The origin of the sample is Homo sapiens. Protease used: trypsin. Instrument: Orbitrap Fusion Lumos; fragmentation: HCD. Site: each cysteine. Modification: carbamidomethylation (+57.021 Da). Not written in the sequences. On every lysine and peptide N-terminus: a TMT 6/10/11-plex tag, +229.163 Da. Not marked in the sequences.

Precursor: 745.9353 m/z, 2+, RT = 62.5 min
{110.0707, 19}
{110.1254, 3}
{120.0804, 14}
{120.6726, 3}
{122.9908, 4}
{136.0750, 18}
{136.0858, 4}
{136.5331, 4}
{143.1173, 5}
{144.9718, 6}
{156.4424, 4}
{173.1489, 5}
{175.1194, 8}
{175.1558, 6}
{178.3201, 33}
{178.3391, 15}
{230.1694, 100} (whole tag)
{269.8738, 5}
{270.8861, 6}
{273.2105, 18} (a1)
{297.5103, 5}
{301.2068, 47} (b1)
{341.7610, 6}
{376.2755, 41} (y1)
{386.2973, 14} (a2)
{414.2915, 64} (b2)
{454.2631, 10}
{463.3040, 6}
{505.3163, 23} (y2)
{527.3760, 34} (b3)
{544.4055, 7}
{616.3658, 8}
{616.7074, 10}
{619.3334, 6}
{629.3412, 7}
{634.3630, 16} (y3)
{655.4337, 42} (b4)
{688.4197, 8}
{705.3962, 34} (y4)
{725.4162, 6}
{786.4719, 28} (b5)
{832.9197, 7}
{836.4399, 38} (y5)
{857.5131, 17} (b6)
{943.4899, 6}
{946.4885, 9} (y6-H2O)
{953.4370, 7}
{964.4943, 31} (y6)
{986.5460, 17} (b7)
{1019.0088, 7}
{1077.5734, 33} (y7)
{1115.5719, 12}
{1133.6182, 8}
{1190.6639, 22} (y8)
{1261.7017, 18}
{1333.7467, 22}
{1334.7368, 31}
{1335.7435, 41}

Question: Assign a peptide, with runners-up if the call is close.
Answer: ALLQMAEEK (confidence 0.99)

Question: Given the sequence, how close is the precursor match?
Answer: The theoretical m/z is 745.9363, which gives an error of -1.3 ppm.

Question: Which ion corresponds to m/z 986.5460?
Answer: That peak, m/z 986.5460, is b7: the first 7 residues (ALLQMAE), charge 1+.